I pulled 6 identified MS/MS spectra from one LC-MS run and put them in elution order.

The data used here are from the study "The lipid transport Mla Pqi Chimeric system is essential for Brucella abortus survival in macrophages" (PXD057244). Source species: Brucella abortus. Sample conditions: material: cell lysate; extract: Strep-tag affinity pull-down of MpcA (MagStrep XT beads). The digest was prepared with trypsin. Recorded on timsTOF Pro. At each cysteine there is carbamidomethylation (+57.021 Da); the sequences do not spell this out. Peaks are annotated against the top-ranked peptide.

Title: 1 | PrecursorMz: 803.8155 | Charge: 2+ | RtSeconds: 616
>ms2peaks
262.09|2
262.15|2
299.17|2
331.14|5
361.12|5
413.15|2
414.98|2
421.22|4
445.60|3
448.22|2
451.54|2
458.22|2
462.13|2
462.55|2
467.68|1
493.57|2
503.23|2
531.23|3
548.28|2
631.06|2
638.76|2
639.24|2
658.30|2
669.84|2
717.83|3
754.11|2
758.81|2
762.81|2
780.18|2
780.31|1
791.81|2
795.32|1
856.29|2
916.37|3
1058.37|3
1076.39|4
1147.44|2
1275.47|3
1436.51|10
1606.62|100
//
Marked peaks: 262.15 -> y2 +SR, 916.37 -> y8, 1076.39 -> y9 +C, 1147.44 -> y10 +A, 638.76 -> y11 2+ +E, 1436.51 -> y12 +C, 331.14 -> b3 +GIC, 1058.37 -> b9, 1606.62 -> precursor
Peptide call: GICEACDDHESASR
Confidence: 99%
Bond coverage: 7 of 13

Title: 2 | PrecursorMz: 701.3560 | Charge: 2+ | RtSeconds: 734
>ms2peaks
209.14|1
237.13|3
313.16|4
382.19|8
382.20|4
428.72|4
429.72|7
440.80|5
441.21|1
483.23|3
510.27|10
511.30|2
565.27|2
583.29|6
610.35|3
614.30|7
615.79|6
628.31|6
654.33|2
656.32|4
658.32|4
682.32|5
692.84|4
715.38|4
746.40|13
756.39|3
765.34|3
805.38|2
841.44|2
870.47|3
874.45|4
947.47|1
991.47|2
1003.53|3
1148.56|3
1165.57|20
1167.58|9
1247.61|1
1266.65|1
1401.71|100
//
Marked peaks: 510.27 -> y4, 746.40 -> y6 +HV, 874.45 -> y7 +Q, 1165.57 -> y10 +YGA, 583.29 -> y10 2+, 237.13 -> b2 +HV, 656.32 -> b6, 614.30 -> b11 2+, 428.72 -> y7-H2O 2+, 1148.56 -> y10-NH3, 1247.61 -> y11-NH3, 382.19 -> b3-H2O, 209.14 -> a2, 692.84 -> precursor-NH3 2+, 1401.71 -> precursor
Peptide call: HVYGAQHVTYAR
Confidence: 90%
Bond coverage: 5 of 11

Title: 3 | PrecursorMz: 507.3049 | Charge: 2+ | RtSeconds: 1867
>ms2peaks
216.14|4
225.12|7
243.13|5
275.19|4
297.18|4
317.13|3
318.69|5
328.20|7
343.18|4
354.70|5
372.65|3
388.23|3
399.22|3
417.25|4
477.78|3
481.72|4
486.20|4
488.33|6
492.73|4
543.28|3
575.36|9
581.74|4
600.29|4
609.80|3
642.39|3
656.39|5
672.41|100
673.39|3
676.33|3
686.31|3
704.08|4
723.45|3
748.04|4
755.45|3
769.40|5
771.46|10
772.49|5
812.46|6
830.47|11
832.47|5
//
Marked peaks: 488.33 -> y4, 672.41 -> y6 +PS, 771.46 -> y7 +V, 243.13 -> b2 +EI, 225.12 -> b2-H2O, 399.22 -> int(PSTL)
Peptide call: EIVPSTLVR
Confidence: 85%
Bond coverage: 3 of 8

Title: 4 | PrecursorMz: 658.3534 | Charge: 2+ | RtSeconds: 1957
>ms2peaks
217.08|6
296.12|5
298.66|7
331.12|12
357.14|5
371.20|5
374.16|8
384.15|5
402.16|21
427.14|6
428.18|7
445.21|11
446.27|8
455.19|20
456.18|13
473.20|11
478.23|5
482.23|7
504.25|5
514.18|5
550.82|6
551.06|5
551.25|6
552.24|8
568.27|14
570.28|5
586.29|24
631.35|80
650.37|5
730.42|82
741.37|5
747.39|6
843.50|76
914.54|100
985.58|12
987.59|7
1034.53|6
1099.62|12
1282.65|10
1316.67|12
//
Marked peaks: 446.27 -> y4, 631.35 -> y6 +NA, 730.42 -> y7 +V, 843.50 -> y8 +L, 914.54 -> y9 +A, 985.58 -> y10 +A, 1099.62 -> y11 +N, 217.08 -> b2 +SE, 331.12 -> b3 +N, 402.16 -> b4 +A, 473.20 -> b5 +A, 586.29 -> b6 +L, 384.15 -> b4-H2O, 455.19 -> b5-H2O, 456.18 -> b5-NH3, 568.27 -> b6-H2O, 445.21 -> a5
Peptide call: SENAALVNALASR
Confidence: 99%
Bond coverage: 7 of 12

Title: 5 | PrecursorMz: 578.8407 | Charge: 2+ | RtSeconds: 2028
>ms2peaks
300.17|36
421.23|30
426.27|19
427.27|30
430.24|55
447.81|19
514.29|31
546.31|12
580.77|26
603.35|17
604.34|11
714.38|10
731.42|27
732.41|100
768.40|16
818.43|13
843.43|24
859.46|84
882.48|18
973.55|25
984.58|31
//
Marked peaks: 603.35 -> y5, 859.46 -> y8 +QGA, 430.24 -> y8 2+, 426.27 -> b4, 714.38 -> y7-NH3, 421.23 -> y8-H2O 2+
Peptide call: IALQGATDVLR
Confidence: 90%
Bond coverage: 3 of 10

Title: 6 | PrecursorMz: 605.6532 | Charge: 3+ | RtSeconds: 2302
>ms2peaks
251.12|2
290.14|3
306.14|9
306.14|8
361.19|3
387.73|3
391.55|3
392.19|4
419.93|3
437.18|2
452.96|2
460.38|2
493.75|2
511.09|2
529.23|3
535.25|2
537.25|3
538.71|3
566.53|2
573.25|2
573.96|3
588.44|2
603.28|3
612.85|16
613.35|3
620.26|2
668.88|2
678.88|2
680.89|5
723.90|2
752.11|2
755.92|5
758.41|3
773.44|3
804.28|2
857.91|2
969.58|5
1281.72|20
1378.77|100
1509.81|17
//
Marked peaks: 773.44 -> y6, 969.58 -> y8 +PV, 612.85 -> y11 2+ +PGT, 1281.72 -> y12 +G, 1378.77 -> y13 +P, 1509.81 -> y14 +M, 306.14 -> b3 +ASF, 437.18 -> b4 +M, 680.89 -> y13-H2O 2+, 573.25 -> b6-H2O
Peptide call: ASFMPGPGTPVIDKLER
Confidence: 90%
Bond coverage: 6 of 16